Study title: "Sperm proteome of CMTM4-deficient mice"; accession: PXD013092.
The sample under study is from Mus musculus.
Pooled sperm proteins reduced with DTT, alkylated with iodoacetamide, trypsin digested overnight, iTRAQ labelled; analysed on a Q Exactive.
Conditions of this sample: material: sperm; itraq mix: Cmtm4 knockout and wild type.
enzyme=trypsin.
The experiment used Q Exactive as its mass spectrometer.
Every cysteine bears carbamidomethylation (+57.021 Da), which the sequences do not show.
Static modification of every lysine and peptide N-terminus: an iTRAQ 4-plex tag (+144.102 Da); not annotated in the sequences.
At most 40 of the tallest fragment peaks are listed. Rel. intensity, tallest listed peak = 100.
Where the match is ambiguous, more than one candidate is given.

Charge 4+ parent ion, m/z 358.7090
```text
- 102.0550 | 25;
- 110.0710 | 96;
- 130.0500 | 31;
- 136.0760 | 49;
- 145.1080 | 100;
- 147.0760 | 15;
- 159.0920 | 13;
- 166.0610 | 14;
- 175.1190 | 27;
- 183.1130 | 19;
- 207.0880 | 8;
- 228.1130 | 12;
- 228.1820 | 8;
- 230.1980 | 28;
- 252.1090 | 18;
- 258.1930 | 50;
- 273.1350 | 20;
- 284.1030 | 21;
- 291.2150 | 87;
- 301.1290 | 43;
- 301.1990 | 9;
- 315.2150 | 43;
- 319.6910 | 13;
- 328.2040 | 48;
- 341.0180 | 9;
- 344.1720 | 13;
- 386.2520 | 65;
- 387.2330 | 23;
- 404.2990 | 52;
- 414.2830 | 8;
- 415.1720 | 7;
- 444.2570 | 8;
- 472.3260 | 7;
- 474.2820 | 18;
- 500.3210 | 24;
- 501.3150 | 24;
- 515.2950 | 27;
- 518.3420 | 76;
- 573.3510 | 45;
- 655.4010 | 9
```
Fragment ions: y1 = 291.2150 | y2 = 404.2990 | y3 = 518.3420 | y4 = 655.4010 | y4^2 = 328.2040 | b1 = 258.1930 | b2 = 315.2150 | b3 = 386.2520 | b4 = 515.2950 | y3-NH3 = 501.3150 | y4-NH3^2 = 319.6910 | a1 = 230.1980 | internal HN = 252.1090 | internal YH-CO = 273.1350 | internal YH = 301.1290 | internal YHN = 415.1720 | Imm-E = 102.0550 | Imm-H = 110.0710 | Imm-Y = 136.0760 | whole tag = 145.1080
Proposed sequence: IGAEVYHNLK (prob. 99%)
Modified residues: only the fixed ones; Molecular formula: C60[13C]6H106N16[15N]2O17; Monoisotopic mass: 1430.8125 Da; Matched intensity: 73%; Observed mass: 1430.807 Da; Stretches of unproven order: V5-Y6